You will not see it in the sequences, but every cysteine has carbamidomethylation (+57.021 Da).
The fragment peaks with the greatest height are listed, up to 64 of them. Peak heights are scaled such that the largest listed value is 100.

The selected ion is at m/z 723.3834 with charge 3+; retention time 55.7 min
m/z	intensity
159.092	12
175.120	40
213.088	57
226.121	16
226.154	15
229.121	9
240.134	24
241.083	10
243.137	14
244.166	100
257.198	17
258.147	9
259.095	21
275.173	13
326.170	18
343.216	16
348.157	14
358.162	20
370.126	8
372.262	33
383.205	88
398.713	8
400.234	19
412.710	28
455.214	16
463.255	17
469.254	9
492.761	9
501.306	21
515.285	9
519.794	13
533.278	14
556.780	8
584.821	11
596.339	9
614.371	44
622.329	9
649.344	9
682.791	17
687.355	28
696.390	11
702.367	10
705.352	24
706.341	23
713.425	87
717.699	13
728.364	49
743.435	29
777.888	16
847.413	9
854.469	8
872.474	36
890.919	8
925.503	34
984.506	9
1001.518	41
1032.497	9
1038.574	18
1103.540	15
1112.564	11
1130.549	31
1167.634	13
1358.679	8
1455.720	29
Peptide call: KKEEVVPDLEEEELEKPK, 0.99
Precursor mass error: +1.1 ppm | Explained intensity: 61% | Bond coverage: 13 of 17 | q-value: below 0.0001 | Precursor neutral mass: 2167.128 Da | Order taken from the database: P17-K18
Matched peaks: 213.088 PD internal, 229.121 EV internal, 241.083 EE-H2O internal, 243.137 LE internal, 244.166 y2, 257.198 b2, 258.147 b4++, 259.095 EE internal, 326.170 PDL internal, 358.162 EEV internal, 372.262 y3, 455.214 PDLE internal, 463.255 b8++, 501.306 y4, 515.285 b4, 519.794 b9++, 556.780 y9-H2O++, 596.339 b5-H2O, 622.329 y10++, 696.390 b6-NH3, 713.425 b6, 717.699 precursor-NH3+++, 728.364 y12++, 743.435 y6, 777.888 b13++, 854.469 y7-H2O, 872.474 y7, 925.503 b8, 984.506 y8-NH3, 1001.518 y8, 1038.574 b9, 1112.564 y9-H2O, 1130.549 y9, 1167.634 b10, 1358.679 y11, 1455.720 y12

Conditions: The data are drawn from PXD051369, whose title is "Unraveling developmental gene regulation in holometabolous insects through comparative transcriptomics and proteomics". Derived from Bombyx mori. Recorded for this sample: material: whole animal; time: pupa, day 3 post-pupation; stage: pupa. Protease: trypsin. Recorded with HCD fragmentation (instrument: Orbitrap Exploris 480).